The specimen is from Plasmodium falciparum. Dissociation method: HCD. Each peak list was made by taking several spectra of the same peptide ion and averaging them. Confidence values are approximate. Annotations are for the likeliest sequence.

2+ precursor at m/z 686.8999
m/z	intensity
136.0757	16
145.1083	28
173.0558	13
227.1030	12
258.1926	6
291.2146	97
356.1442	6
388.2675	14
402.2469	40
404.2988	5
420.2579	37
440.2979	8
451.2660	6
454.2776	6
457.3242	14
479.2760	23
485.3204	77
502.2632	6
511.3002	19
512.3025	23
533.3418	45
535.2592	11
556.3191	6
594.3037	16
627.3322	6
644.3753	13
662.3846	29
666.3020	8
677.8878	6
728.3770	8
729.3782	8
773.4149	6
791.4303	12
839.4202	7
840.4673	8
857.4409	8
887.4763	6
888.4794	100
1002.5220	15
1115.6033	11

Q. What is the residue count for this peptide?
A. The peptide is 9 residues long.

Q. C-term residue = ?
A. It is lysine (K).

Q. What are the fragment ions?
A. 291.2146 = y1 +K(+144.10) | 420.2579 = y2 +E | 533.3418 = y3 +I | 662.3846 = y4 +E | 791.4303 = y5 +E | 888.4794 = y6 +P | 1002.5220 = y7 +N | 1115.6033 = y8 +L | 258.1926 = b1 +(+144.10)-I | 485.3204 = b3 +LN | 402.2469 = y2-H2O | 644.3753 = y4-H2O | 773.4149 = y5-H2O | 457.3242 = a3 | 677.8878 = prec-H2O++ | 227.1030 = int PE | 356.1442 = int PEE | 145.1083 = tag ion

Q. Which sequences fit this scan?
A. (+144.10)-ILNPEEIEK(+144.10) (confident, 99%)

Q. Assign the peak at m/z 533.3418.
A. m/z 533.3418 is identified as y3, representing the last 3 residues (IEK), charge 1+.

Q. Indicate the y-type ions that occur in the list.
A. y1, y2, y3, y4, y5, y6, y7 and y8.

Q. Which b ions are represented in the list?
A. b1 and b3.